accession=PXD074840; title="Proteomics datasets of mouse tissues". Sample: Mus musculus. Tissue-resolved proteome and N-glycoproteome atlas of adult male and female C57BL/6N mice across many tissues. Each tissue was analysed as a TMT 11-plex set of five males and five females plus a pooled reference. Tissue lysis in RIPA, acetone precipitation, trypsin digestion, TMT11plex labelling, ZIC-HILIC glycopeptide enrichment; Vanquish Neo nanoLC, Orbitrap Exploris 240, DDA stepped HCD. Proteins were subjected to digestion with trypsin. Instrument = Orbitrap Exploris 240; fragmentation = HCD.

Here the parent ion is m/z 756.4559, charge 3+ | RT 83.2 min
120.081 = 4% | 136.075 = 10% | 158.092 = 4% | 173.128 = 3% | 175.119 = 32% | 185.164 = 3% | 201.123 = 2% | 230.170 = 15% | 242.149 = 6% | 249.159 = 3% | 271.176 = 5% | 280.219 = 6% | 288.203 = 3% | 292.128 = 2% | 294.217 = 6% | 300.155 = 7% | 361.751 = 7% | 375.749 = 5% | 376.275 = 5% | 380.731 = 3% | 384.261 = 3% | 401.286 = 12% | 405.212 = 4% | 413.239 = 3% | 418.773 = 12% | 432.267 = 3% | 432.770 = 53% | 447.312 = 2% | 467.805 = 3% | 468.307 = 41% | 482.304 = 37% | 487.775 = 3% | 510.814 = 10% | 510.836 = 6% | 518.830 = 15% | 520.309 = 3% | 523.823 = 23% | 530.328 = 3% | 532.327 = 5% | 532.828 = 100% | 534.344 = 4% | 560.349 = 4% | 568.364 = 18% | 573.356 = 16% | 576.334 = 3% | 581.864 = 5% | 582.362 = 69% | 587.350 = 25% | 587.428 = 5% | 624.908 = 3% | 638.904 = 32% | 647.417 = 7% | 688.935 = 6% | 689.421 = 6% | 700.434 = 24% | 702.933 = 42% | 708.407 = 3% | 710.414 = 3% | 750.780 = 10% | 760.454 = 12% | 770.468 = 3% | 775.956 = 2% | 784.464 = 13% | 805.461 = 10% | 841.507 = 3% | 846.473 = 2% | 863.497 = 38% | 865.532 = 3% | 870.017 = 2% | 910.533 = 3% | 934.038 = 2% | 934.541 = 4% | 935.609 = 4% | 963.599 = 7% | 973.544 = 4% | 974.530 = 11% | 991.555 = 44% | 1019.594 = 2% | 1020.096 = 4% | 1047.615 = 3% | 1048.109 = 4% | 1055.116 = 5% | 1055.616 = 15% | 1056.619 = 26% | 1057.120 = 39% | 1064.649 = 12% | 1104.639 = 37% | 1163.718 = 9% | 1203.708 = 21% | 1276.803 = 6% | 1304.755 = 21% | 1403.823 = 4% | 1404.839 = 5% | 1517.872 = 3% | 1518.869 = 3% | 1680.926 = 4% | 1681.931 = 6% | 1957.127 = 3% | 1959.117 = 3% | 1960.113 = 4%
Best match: [+229.1629]-K[+229.1629]YNVTVIQYIGELLR
Probability: 99%
Next best: none
Molecular formula: C100[13C]8H177N23[15N]2O27; Calculated mass: 2266.3455 Da; Share of listed intensity explained: 71%; Backbone bonds with an ion: 14 of 14; Protein match: Long-chain fatty acid transport protein 2 (Slc27a2, O35488); Stretches of unproven order: none
What each peak is:
m/z 136.075: Y immonium
m/z 158.092: y1-NH3
m/z 173.128: internal VT-CO
m/z 175.119: y1
m/z 201.123: internal VT
m/z 230.170: tag ion
m/z 242.149: internal IQ
m/z 271.176: y2-NH3
m/z 288.203: y2
m/z 292.128: internal QY
m/z 294.217: b1++
m/z 300.155: internal IGE
m/z 375.749: b2++
m/z 384.261: y3-NH3
m/z 401.286: y3
m/z 405.212: internal IQY
m/z 413.239: internal IGEL
m/z 432.770: b3++
m/z 482.304: b4++
m/z 523.823: b5-H2O++
m/z 530.328: y4
m/z 532.828: b5++
m/z 573.356: b6-H2O++
m/z 582.362: b6++
m/z 587.350: y5
m/z 587.428: b1
m/z 638.904: b7++
m/z 700.434: y6
m/z 702.933: b8++
m/z 750.780: p-NH3+++
m/z 775.956: b9-NH3++
m/z 784.464: b9++
m/z 846.473: y7-NH3
m/z 863.497: y7
m/z 934.038: b12++
m/z 934.541: b12++ M+1
m/z 935.609: a4
m/z 963.599: b4
m/z 973.544: y8-H2O
m/z 974.530: y8-NH3
m/z 991.555: y8
m/z 1047.615: b5-NH3
m/z 1064.649: b5
m/z 1104.639: y9
m/z 1163.718: b6
m/z 1203.708: y10
m/z 1276.803: b7
m/z 1304.755: y11
m/z 1403.823: y12
m/z 1517.872: y13
m/z 1518.869: y13 M+1
m/z 1680.926: y14
m/z 1681.931: y14 M+1